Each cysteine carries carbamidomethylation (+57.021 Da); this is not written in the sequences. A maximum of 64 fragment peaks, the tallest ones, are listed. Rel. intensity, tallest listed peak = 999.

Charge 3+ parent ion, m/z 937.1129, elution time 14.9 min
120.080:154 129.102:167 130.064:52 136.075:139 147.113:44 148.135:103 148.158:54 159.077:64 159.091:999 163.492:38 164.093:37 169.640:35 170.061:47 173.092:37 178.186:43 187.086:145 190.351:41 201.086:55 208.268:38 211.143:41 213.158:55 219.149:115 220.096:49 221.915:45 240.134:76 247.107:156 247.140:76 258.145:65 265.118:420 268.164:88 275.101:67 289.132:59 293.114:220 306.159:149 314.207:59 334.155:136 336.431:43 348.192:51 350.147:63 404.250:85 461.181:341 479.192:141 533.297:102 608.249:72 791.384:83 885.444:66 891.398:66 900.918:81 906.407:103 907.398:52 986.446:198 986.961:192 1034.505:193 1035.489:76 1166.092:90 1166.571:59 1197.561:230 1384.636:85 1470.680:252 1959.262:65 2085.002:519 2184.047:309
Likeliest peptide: EYWFVLTAESLSWYKDEEEKEK
Certainty: 99%
Other contenders: n/a
Modified residues: none; Theoretical neutral mass: 2808.3170 Da; Precursor error: -0.1 ppm; Intensity explained: 72%; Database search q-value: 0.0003
Peaks accounted for: 120.080 -> imm. F; 129.102 -> y1-H2O+; 136.075 -> imm. Y; 147.113 -> y1+; 159.091 -> imm. W; 173.092 -> int(TA); 201.086 -> int(AE); 213.158 -> int(VL); 258.145 -> y2-H2O+; 265.118 -> a2+; 275.101 -> b2-H2O+; 293.114 -> b2+; 306.159 -> int(WF-CO); 314.207 -> int(VLT); 334.155 -> int(WF); 350.147 -> int(YW); 404.250 -> y3+; 461.181 -> b3-H2O+; 479.192 -> b3+; 533.297 -> y4+; 608.249 -> b4-H2O+; 791.384 -> y6+; 891.398 -> y14-H2O++; 906.407 -> y7+; 986.446 -> y16++; 1034.505 -> y8+; 1166.092 -> y19++; 1197.561 -> y9+; 1470.680 -> y11+; 2085.002 -> y17+; 2184.047 -> y18+

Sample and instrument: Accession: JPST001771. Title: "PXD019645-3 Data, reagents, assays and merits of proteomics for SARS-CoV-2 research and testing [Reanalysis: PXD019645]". Sample details: material: cells. The sample was digested using trypsin. The instrument used was Orbitrap Fusion Lumos.